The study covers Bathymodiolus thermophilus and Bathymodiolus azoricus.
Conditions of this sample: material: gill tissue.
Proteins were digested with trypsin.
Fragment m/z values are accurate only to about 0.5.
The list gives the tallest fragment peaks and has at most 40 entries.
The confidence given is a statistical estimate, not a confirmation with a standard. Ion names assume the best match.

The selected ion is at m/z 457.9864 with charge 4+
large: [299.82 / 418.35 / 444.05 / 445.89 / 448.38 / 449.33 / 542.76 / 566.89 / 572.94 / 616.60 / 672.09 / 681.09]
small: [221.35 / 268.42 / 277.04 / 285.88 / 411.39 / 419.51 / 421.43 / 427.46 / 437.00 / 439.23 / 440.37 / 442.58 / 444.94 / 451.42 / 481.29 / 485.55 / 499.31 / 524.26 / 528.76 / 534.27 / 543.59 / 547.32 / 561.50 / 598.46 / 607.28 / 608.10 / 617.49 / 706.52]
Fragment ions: b5++ at 299.82, y9+++ at 411.39, y3 at 418.35, y3 13C at 419.51, y8++ at 542.76, y4 at 547.32, y13+++ at 572.94, b5 at 598.46, y9++ at 616.60, y10++ at 681.09, b11++ at 706.52
Matches:
1. IKQVEFDKFFENER, probability 0.99
Calculated mass: 1827.9155 Da
Explained intensity: 52%
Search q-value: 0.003
Precursor neutral mass: 1827.916 Da
Order taken from the database: K2-V4, D7-F10, N12-R14